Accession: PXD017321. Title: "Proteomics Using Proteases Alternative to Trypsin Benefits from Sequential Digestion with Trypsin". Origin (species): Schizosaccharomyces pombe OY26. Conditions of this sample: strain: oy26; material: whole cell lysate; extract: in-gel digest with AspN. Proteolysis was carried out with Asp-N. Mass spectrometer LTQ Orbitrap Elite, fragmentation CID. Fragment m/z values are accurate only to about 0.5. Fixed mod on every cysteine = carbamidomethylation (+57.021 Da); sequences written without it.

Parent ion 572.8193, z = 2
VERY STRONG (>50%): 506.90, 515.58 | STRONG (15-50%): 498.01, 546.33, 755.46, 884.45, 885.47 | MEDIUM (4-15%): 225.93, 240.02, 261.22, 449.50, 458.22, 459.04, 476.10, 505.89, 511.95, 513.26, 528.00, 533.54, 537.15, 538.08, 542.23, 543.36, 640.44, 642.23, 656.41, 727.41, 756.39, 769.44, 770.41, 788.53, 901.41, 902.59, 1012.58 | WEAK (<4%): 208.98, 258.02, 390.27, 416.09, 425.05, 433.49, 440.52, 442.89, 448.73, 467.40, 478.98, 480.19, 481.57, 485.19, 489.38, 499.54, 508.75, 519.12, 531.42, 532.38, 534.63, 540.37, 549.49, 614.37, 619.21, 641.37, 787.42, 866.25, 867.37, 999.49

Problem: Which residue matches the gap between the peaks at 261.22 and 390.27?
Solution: The observed gap, 129.05, agrees with the residue mass of glutamate (E), 129.04.

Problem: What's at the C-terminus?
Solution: N = asparagine.

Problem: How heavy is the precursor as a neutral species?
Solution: A neutral mass of 1143.624 Da follows from (m/z − 1.00728) × 2.

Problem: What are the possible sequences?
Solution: DKLREIEKN (0.99)

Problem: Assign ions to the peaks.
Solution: y2 +KN (261.22), y3 +E (390.27), y7 (901.41), y8++ +K (515.58), b4 (513.26), b5 +E (642.23), b6 +I (755.46), b7 +E (884.45), b8++ +K (506.90), b7-NH3 (867.37), a6 (727.41), b6 isotope (756.39), b7 isotope (885.47), y7 isotope (902.59)

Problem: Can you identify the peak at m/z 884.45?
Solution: The ion b7 accounts for m/z 884.45: the first 7 residues (DKLREIE), charge 1+.

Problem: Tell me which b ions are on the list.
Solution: b4, b5, b6, b7 and b8.

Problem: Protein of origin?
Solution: Ubiquitin carboxyl-terminal hydrolase 6 (ubp6, Q92353), residues 336 to 344.